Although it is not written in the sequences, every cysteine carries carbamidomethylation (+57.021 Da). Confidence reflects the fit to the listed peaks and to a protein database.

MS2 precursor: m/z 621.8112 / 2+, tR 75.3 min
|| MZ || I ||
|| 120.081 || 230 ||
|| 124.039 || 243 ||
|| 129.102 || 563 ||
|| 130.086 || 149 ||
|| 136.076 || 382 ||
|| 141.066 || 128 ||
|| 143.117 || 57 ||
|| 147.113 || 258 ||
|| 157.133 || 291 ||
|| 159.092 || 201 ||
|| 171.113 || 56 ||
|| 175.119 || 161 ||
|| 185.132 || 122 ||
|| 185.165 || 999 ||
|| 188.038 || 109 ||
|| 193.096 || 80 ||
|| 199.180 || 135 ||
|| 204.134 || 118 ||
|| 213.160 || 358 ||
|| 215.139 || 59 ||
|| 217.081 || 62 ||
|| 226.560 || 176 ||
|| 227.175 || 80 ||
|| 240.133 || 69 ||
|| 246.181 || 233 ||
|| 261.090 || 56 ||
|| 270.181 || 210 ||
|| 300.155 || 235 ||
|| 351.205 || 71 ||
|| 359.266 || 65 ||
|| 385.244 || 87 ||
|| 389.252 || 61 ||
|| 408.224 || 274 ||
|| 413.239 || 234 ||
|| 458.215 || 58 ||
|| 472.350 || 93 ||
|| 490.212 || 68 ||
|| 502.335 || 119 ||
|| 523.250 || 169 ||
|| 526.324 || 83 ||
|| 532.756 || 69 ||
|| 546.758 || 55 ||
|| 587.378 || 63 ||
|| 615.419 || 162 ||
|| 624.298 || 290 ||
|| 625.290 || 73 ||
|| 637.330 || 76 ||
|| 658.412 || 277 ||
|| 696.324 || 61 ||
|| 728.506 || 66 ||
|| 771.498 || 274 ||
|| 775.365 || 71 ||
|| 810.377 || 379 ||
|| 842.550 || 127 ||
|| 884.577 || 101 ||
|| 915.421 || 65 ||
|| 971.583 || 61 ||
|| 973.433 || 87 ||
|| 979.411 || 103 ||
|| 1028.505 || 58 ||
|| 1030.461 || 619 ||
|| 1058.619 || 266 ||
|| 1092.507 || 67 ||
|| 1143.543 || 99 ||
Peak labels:
m/z 147.11: y(1) +K
m/z 204.13: y(2) +G
m/z 351.21: y(3) +F
m/z 408.22: y(4) +G
m/z 523.25: y(5) +D
m/z 624.30: y(6) +T
m/z 810.38: y(7) +W
m/z 973.43: y(8) +Y
m/z 1030.46: y(9) +G
m/z 1143.54: y(10) +L
m/z 213.16: b(2) +VL
m/z 270.18: b(3) +G
m/z 129.10: y(1)-H2O
m/z 130.09: y(1)-NH3
m/z 185.17: a(2)
m/z 143.12: internal LG-CO
m/z 171.11: internal LG
m/z 217.08: internal TD
m/z 120.08: Imm-F
m/z 136.08: Imm-Y
m/z 159.09: Imm-W
Assignment: VLGYWTDGFGK (0.99)
Chemical formula: C60H83N13O16
Calculated monoisotopic mass: 1241.6081 Da
Share of listed intensity explained: 52%
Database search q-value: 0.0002
Taxon: Fervidobacterium pennivorans
Measured neutral mass: 1241.608 Da
Order not shown by the fragments: none
Probably mixed in: GM(ox)KEKEMEIIADLIVK (3+, m/z 621.67): y(2) 246.18, y(3) 359.27, y(4) 472.35, y(5) 587.38, y(6) 658.41, y(7) 771.50, y(8) 884.58, b(9) 1092.51

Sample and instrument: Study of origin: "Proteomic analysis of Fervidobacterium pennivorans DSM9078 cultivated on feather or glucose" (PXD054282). The biological material was derived from Fervidobacterium pennivorans DSM 9078. Sample conditions: strain: DSM 9078; genome: CP003260. Proteolysis was carried out with trypsin. MS instrument: Orbitrap Exploris 480.